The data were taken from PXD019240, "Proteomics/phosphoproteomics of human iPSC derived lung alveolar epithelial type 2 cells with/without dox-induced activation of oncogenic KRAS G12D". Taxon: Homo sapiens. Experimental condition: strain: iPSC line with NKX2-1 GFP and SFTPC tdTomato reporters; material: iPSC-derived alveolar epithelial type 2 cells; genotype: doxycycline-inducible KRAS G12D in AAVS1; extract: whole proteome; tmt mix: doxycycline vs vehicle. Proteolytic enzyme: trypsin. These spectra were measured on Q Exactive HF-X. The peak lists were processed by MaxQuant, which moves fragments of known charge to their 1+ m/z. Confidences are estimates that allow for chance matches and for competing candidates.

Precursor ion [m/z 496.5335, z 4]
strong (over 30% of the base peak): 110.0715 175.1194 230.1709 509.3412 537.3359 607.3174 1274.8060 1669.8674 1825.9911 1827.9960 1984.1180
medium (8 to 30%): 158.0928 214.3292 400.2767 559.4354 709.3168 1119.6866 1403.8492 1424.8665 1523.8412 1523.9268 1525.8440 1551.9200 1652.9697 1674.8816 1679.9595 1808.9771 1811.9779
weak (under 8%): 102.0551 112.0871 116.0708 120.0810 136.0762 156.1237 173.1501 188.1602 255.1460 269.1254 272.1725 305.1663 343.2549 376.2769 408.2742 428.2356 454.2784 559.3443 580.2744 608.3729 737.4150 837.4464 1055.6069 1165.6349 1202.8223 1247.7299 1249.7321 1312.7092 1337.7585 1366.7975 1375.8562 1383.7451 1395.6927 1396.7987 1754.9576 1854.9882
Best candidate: (+229.16)-K(+229.16)NTK(+229.16)DEFEER
P(correct): 0.90
Mods: a TMT 6/10/11-plex tag on the N-terminus, a TMT 6/10/11-plex tag on K1 and a TMT 6/10/11-plex tag on K4
Chemical formula: C78[13C]12H146N19[15N]3O27
Theoretical neutral mass: 1982.1041 Da
Error: +0.4 ppm
Explained intensity: 26%
Bond coverage: 4 of 9
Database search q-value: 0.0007
Observed mass: 1982.105 Da
Residues whose order the peaks leave open: K1-D5, F7-E8
Fragment annotation:
imm E: 102.0551
imm R-NH3: 112.0871
imm F: 120.0810
y1-NH3: 158.0928
y1: 175.1194
cleaved tag: 230.1709
a1: 559.4354
y4: 580.2744
y5: 709.3168
b5: 1274.8060
a6: 1375.8562
b6: 1403.8492
b8: 1679.9595